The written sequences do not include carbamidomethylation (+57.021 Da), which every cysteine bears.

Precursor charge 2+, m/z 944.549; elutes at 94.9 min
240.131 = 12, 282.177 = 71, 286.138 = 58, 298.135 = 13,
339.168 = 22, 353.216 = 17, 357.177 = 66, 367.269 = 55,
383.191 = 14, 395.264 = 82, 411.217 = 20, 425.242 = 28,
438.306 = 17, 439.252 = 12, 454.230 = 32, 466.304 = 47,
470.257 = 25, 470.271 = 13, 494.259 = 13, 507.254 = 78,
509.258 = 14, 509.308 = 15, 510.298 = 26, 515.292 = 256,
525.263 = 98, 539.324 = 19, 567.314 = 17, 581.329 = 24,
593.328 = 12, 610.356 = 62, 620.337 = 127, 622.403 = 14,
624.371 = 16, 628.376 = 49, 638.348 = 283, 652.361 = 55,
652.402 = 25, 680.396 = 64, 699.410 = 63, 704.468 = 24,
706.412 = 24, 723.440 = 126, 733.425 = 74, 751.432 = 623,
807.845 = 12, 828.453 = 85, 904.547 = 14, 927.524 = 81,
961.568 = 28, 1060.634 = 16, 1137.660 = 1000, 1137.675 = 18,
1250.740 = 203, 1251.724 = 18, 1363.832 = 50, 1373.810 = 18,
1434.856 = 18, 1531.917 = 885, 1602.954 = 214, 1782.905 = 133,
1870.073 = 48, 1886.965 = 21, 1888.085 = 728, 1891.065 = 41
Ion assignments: 240.131 internal APA | 286.138 b3 | 339.168 b4-H2O | 353.216 internal APAL | 357.177 b4 | 395.264 internal PALL | 439.252 internal PIVE | 454.230 b5 | 507.254 b6-H2O | 515.292 y5 | 525.263 b6 | 610.356 a7 | 620.337 b7-H2O | 628.376 y6 | 638.348 b7 | 699.410 y7 | 723.440 a8 | 733.425 b8-H2O | 751.432 b8 | 828.453 y8 | 927.524 y9 | 961.568 b10 | 1060.634 b11 | 1137.660 y11 | 1250.740 y12 | 1363.832 y13 | 1373.810 b14 | 1434.856 y14 | 1531.917 y15 | 1602.954 y16 | 1888.085 parent
Peptide: EGVAPALLPIVEALPVGSR (firm, 99%)
Explained intensity: 85%
Bonds covered: 11 of 18
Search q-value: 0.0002
Order not fixed by the main ion series: E1-V3, P9-I10, P15-R19

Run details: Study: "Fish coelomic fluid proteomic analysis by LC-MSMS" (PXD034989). Proteolysis was carried out with trypsin. Data were collected on timsTOF Pro.